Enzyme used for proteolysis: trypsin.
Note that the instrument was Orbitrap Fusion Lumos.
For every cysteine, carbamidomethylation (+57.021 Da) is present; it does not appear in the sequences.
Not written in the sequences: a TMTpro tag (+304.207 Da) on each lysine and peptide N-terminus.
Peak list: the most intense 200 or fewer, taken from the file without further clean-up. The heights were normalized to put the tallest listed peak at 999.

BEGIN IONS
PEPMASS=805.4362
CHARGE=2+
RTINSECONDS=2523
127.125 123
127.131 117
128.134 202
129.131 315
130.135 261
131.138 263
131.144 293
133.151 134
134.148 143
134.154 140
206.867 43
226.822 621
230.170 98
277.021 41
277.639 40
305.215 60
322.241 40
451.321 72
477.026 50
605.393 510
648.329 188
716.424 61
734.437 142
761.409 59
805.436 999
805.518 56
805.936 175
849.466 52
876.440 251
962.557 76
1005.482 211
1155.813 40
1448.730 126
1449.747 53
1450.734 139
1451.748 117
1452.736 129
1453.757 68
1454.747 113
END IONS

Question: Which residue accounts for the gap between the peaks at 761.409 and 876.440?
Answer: They sit 115.031 apart, and that matches aspartate (D) (residue mass 115.027).

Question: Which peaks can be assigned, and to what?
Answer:
  451.321 y1
  605.393 y3
  734.437 y4
  849.466 y5
  962.557 y6
  648.329 b4
  761.409 b5
  876.440 b6
  1005.482 b7
  716.424 y4-H2O
  805.436 prec++
  305.215 cleaved tag
  127.125 reporter
  127.131 reporter
  128.134 reporter
  129.131 reporter
  130.135 reporter
  131.138 reporter
  131.144 reporter
  133.151 reporter
  134.148 reporter
  134.154 reporter
  805.936 prec++ isotope

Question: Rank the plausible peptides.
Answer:
1) NGGDIDEPGK (very high)

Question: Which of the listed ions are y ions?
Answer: y1, y3, y4, y5 and y6.